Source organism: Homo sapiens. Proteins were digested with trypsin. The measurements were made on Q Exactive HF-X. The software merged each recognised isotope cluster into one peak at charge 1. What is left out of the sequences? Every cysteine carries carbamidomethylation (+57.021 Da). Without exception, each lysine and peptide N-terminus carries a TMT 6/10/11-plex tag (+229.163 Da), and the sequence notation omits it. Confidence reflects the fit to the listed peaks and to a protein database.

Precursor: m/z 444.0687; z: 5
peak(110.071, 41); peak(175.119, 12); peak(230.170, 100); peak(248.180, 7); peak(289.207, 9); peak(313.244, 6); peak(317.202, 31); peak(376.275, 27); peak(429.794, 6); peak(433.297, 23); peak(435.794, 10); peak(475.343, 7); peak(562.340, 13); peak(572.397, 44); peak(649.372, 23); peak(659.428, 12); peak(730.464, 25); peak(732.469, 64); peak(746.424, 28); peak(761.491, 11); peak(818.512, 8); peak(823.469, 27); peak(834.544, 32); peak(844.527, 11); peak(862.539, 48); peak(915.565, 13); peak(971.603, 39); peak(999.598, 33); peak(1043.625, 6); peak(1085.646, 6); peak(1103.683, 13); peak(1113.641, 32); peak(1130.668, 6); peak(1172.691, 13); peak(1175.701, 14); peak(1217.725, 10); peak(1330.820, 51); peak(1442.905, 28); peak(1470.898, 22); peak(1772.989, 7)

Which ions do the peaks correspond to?
376.275 [y1 +K]; 433.297 [y2 +G]; 562.340 [y3 +E]; 649.372 [y4 +S]; 746.424 [y5 +P]; 1103.683 [y6 +K]; 1217.725 [y7 +N]; 761.491 [b3 +KSS]; 862.539 [b4 +T]; 999.598 [b5 +H]; 1113.641 [b6 +N]; 1470.898 [b7 +K]; 844.527 [b4-18]; 834.544 [a4]; 971.603 [a5]; 1085.646 [a6]; 1442.905 [a7]; 110.071 [imm(H)]; 230.170 [intact tag]

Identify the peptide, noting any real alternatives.
KSSTHNKPSEGK - 99%